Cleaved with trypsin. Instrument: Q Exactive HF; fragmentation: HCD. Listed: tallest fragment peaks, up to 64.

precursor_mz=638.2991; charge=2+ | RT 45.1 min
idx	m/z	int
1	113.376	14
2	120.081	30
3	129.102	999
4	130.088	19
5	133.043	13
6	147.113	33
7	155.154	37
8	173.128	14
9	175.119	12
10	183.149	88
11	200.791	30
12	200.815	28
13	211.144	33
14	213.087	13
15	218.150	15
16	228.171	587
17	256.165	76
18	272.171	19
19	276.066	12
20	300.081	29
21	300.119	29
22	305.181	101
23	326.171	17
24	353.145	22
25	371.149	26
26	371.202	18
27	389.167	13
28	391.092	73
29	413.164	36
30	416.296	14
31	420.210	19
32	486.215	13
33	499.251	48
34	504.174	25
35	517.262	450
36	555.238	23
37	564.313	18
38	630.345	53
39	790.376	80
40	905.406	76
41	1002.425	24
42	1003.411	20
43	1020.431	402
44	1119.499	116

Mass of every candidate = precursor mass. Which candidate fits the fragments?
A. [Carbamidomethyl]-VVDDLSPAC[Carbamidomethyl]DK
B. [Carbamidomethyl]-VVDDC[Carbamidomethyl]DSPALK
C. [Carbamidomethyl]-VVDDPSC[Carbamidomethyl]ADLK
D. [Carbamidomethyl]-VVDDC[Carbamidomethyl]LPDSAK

Pick D, [Carbamidomethyl]-VVDDC[Carbamidomethyl]LPDSAK. b and y ions that find a matching peak: 7 for A, 8 for B, 7 for C and 12 for D.

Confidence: fairly confident
Annotated peaks: 147.113 is y1 +K, 218.150 is y2 +A, 305.181 is y3 +S, 420.210 is y4 +D, 517.262 is y5 +P, 630.345 is y6 +L, 790.376 is y7 +C[Carbamidomethyl], 905.406 is y8 +D, 1020.431 is y9 +D, 1119.499 is y10 +V, 256.165 is b2 +[Carbamidomethyl]-VV, 486.215 is b4 +DD, 130.088 is y1-NH3, 499.251 is y5-H2O, 1002.425 is y9-H2O, 1003.411 is y9-NH3, 129.102 is a1, 228.171 is a2, 183.149 is int. LP-CO, 211.144 is int. LP, 213.087 is int. PD, 276.066 is int. DC[Carbamidomethyl], 300.119 is int. PDS, 326.171 is int. LPD, 391.092 is int. DDC[Carbamidomethyl], 504.174 is int. DDC[Carbamidomethyl]L, 133.043 is Imm-C(cam)